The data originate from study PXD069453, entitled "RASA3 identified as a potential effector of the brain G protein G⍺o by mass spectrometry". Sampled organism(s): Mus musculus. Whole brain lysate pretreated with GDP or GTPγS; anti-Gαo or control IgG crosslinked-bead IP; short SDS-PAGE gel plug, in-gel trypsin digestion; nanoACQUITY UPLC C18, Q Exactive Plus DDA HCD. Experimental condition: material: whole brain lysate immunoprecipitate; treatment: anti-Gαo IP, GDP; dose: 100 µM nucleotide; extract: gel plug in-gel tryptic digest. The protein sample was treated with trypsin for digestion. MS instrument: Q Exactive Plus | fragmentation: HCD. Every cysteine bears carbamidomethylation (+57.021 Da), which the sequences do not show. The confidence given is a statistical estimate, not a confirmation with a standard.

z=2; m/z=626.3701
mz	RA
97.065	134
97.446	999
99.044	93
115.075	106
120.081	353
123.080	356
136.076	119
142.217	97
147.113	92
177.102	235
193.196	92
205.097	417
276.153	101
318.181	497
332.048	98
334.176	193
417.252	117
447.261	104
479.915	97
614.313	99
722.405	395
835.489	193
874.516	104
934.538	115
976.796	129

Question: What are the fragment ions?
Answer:
y1 +K: 147.113
y2 +E: 276.153
y6: 722.405
y7 +I: 835.489
b2 +GF: 205.097
b3 +L: 318.181
b4 +V: 417.252
a2: 177.102
internal-IGY: 334.176
internal-IGYL: 447.261
F immonium: 120.081
Y immonium: 136.076

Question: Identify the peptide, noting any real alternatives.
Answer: GFLVIGYLLEK, secure

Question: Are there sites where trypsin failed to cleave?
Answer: The peptide contains none.

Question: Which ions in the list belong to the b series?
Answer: b2, b3 and b4.

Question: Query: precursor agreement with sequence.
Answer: The calculated m/z equals 626.3710; accordingly, the error equals -1.4 ppm.